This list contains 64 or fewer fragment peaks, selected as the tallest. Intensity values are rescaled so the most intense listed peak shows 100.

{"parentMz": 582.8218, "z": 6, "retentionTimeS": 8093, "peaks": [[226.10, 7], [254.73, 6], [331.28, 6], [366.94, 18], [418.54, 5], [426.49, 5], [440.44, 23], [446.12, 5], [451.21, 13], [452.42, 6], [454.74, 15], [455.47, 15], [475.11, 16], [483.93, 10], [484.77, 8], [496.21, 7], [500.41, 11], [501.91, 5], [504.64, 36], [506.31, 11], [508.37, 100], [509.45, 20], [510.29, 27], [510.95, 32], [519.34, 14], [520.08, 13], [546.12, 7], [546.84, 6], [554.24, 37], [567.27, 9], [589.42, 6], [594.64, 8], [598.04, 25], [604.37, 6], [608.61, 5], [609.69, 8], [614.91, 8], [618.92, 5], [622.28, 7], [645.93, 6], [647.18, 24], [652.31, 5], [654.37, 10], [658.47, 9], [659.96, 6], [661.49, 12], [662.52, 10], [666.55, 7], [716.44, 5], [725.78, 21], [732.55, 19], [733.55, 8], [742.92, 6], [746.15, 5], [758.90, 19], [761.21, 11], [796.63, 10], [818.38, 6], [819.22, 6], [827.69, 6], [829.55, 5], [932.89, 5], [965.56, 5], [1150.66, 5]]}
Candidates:
  [TMTpro]-LQDAFSAIGQNADLDLPQIAVVGGQSAGK[TMTpro] [0.99]
Modified residues: a TMTpro tag on the N-terminus and a TMTpro tag on K29; Molecular formula: C141[13C]14H253N37[15N]4O49; Calculated monoisotopic mass: 3490.8917 Da; Precursor error: -1.3 ppm; Matched intensity: 42%; Cleavages seen: 15 of 28; Protein: Dynamin-1 (Dnm1, P39053); Taxon: Mus musculus; Stretches of unproven order: Q2-D3, F5-S6, A7-I8, G9-A12, D13-Q18, G24-Q25, S26-A27
Explained peaks: 254.73 = y2²⁺, 366.94 = b4²⁺, 418.54 = b1, 426.49 = y6²⁺, 451.21 = y1, 454.74 = y7²⁺, 483.93 = b6²⁺, 504.64 = y8²⁺, 508.37 = y2, 509.45 = y2 isotope, 554.24 = y9²⁺, 589.42 = y10²⁺, 645.93 = y11²⁺, 661.49 = b3, 666.55 = y4, 732.55 = b4, 733.55 = b4 isotope, 761.21 = b12²⁺, 1150.66 = b8

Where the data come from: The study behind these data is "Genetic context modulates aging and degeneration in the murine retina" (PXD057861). Source species: Mus musculus. Proteolysis was carried out with trypsin. These are CID spectra acquired on Orbitrap Eclipse. Fragment tolerance: 0.5 m/z.